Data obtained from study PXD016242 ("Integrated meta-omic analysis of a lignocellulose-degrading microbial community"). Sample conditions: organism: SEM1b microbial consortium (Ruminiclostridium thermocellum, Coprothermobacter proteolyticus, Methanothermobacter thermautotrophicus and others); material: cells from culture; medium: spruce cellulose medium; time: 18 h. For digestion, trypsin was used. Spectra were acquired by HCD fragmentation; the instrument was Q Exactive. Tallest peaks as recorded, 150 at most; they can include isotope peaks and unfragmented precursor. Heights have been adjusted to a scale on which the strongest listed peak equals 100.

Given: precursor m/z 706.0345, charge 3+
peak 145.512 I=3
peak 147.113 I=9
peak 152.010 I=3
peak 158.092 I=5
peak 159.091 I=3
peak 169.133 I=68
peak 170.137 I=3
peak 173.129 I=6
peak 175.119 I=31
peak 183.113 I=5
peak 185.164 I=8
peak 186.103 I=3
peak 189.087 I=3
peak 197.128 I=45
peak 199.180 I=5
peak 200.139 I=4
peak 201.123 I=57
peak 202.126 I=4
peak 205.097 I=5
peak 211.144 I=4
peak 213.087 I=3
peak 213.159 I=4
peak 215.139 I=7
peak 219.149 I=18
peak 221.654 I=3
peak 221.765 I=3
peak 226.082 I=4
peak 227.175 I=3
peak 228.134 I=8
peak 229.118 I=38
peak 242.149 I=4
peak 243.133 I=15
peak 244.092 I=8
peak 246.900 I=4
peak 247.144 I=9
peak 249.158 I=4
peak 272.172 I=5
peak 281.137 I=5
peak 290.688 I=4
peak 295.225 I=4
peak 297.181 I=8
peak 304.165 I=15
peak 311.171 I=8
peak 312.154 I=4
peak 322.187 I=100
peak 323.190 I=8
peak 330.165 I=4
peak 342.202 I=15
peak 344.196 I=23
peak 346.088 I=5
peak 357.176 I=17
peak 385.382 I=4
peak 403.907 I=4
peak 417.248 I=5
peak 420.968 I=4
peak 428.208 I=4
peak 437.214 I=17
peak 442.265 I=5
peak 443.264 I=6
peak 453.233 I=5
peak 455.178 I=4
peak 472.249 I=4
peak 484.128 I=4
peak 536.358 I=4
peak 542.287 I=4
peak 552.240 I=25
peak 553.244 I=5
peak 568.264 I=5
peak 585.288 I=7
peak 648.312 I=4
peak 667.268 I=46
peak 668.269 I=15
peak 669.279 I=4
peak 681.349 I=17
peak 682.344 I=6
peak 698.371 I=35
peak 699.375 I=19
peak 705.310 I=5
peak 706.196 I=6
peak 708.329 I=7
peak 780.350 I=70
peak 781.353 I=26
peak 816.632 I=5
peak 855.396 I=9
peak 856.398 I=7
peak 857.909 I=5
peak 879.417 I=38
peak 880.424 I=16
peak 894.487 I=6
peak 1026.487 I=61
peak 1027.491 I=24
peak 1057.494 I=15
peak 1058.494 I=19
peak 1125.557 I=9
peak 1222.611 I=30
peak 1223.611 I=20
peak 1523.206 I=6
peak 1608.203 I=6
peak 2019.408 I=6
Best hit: DLLENLPVPVFVLDDDFR, probability 99%
Modified residues: none
Formula: C98H150N22O30
Theoretical neutral mass: 2115.0888 Da
Intensity explained: 79%
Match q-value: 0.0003
Organism: Coprothermobacter proteolyticus
Precursor neutral mass: 2115.082 Da
Residues whose order the peaks leave open: D1-L2, E4-N5, P7-V8
Ions assigned:
  158.09 y1-NH3
  169.13 internal PV-CO
  170.14 internal PV-CO 13C
  175.12 y1
  185.16 internal VL-CO
  197.13 internal PV
  199.18 internal LL-CO
  200.14 internal NL-CO
  201.12 a2
  202.13 a2 13C
  211.14 internal LP
  213.16 internal VL
  215.14 internal LE-CO
  219.15 internal VF-CO
  226.08 internal EN-H2O
  227.18 internal LL
  228.13 internal NL
  229.12 b2
  243.13 internal LE
  244.09 internal EN
  247.14 internal VF
  322.19 y2
  323.19 y2 13C
  342.20 b3
  344.20 internal PVF
  346.09 internal DDD
  357.18 internal LEN
  437.21 y3
  443.26 internal VPVF
  453.23 b4-H2O
  552.24 y4
  553.24 y4 13C
  568.26 b5-NH3
  585.29 b5
  667.27 y5
  668.27 y5 13C
  681.35 b6-NH3
  698.37 b6
  699.38 b6 13C
  780.35 y6
  781.35 y6 13C
  879.42 y7
  880.42 y7 13C
  894.49 b8
  1026.49 y8
  1027.49 y8 13C
  1125.56 y9
  1222.61 y10
  1223.61 y10 13C